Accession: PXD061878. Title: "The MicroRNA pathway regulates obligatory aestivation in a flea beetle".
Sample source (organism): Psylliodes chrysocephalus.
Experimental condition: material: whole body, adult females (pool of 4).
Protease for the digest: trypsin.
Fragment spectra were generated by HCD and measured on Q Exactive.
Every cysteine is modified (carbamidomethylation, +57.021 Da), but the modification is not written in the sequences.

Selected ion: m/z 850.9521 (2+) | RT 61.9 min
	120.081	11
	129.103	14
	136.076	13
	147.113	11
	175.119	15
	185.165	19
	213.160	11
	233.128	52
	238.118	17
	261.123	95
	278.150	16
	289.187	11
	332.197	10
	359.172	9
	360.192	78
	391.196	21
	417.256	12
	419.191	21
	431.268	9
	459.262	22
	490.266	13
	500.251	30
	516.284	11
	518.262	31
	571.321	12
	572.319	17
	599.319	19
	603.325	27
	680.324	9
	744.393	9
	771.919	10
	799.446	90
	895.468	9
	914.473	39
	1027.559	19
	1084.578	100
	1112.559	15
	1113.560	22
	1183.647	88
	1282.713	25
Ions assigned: 147.113 y_1 +K; 289.187 y_3 +AA; 603.325 y_5 +WQ; 799.446 y_7 +PV; 914.473 y_8 +D; 1027.559 y_9 +I; 1084.578 y_10 +G; 1183.647 y_11 +V; 1282.713 y_12 +V; 771.919 y_14(2+) +PY; 419.191 b_4; 518.262 b_5 +V; 129.103 y_1-H2O; 238.118 b_3-H2O; 500.251 b_5-H2O; 599.319 b_6-H2O; 391.196 a_4; 490.266 a_5; 233.128 int. PY-CO; 261.123 int. PY; 360.192 int. PYV; 459.262 int. PYVV; 516.284 int. PYVVG; 136.076 Imm-Y
Ranked matches: {"GTPYVVGIDPVWQAAK": "high, 99%"}
Formula: C80H121N19O22; Precursor mass error: -2.2 ppm; Explained intensity: 81%; Backbone bonds with an ion: 10 of 15; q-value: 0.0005; From protein: V-type proton ATPase subunit a (PSYICH_LOCUS10200, A0A9P0GHN4); Protein's organism: Psylliodes chrysocephalus; Measured neutral mass: 1699.890 Da; Order not shown by the fragments: G1-T2, P3-Y4, P10-V11, W12-Q13